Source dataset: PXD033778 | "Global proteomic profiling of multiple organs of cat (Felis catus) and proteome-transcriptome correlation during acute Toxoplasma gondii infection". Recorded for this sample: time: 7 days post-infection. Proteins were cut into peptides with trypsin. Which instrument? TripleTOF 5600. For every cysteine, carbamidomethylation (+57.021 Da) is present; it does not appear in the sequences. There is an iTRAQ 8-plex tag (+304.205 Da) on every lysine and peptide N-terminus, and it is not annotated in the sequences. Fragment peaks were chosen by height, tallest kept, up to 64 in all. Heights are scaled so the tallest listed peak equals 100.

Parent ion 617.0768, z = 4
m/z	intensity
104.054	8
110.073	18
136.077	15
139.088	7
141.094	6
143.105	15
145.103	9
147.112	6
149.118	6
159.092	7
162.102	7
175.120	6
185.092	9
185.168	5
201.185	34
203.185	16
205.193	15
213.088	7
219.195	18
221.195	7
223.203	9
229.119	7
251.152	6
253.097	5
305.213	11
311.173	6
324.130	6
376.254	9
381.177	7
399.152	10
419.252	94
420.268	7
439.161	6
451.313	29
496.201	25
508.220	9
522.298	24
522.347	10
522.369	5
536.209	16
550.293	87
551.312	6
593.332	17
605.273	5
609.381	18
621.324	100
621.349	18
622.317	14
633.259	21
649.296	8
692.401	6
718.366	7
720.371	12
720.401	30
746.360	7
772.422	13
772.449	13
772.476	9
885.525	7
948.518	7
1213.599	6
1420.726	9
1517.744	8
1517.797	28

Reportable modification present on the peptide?
The answer is no.

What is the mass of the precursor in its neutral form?
It comes to 2464.278 Da, via (m/z − 1.00728) × 4.

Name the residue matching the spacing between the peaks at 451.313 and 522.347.
Gap 71.034: alanine (A), residue mass 71.037.

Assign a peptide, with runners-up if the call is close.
{"NMAVLDPPDADHLYSAK": 0.99}

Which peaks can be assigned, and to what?
104.054 imm(M) | 110.073 imm(H) | 136.077 imm(Y) | 305.213 cleaved tag | 324.130 int(ADH) | 381.177 int(PPDA) | 419.252 b1+ | 451.313 y1+ | 496.201 int(PPDAD) | 522.298 a2+ | 522.347 y2+ | 536.209 int(PDADH) | 550.293 b2+ | 593.332 a3+ | 609.381 y3+ | 621.324 b3+ | 633.259 int(PPDADH) | 692.401 a4+ | 720.401 b4+ | 772.449 y4+ | 885.525 y5+ | 948.518 b6+ | 1420.726 y10+ | 1517.797 y11+